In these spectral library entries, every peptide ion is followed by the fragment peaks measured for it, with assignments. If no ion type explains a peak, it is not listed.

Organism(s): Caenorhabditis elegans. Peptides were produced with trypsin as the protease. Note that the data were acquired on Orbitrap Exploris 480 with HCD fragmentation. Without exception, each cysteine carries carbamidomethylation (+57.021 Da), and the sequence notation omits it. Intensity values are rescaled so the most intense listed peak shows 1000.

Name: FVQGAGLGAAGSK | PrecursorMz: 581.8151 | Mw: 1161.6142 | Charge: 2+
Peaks
120.080:578 "F immonium",
129.101:170 "y1-H2O",
147.112:76 "y1",
186.086:52 "int. QG",
219.148:1000 "a2",
228.134:85 "int. VQ",
247.143:236 "b2",
257.122:58 "int. QGA",
291.165:108 "y3",
362.201:157 "y4",
375.200:70 "b3",
433.239:91 "y5",
449.739:428 "y11-H2O 2+",
450.235:227 "y11-NH3 2+",
458.741:80 "y11 2+",
490.259:455 "y6",
603.343:165 "y7",
660.363:304 "y8",
713.391:75 "y9-H2O",
731.402:136 "y9",
788.421:792 "y10",
898.468:69 "y11-H2O",
899.451:460 "y11-NH3",
916.479:398 "y11"
Estimated probability: 99%